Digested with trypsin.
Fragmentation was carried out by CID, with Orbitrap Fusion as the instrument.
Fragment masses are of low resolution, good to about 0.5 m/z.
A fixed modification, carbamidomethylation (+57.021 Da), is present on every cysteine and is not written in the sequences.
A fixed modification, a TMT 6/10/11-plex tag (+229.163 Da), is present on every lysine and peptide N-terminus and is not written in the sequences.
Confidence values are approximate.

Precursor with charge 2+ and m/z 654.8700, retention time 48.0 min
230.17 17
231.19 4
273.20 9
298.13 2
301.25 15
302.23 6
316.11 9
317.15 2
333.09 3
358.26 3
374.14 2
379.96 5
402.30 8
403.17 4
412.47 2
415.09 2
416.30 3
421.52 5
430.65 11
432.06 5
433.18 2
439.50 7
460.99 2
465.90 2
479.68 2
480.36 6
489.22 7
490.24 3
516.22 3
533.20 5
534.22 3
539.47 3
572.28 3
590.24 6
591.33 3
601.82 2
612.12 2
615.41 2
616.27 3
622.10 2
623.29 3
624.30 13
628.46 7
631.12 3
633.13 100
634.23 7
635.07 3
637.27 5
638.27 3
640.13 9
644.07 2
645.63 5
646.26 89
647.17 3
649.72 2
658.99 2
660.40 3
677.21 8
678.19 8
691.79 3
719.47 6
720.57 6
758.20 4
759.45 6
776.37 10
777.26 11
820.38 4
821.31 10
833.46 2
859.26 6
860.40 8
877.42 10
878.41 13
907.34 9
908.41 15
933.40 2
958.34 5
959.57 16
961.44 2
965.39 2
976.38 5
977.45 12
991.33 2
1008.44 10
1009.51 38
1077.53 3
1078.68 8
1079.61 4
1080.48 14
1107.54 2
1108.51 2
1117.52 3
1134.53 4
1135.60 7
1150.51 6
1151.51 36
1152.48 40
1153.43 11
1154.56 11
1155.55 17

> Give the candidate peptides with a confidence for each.
ATSTSVTVTGR
Conf.: 99%

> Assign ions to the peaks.
301.25 = b1, 1008.44 = y10, 877.42 = b7, 776.37 = b6, 316.11 = y3-NH3, 907.34 = y9, 273.20 = a1, 402.30 = b2, 489.22 = b3, 590.24 = b4, 533.20 = y5, 1134.53 = b10, 820.38 = y8, 1077.53 = b9, 572.28 = b4-H2O, 333.09 = y3, 490.24 = b3 13C, 516.22 = y5-NH3

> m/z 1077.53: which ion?
You are looking at b9 at m/z 1077.53, which corresponds to the first 9 residues (ATSTSVTVT), charge 1+.

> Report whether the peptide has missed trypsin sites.
Zero missed sites.

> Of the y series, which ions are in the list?
y3, y5, y8, y9 and y10.

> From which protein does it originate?
IPT/TIG domain protein (PAPYR_8378, A0ABQ8UD88), residues 627 to 637.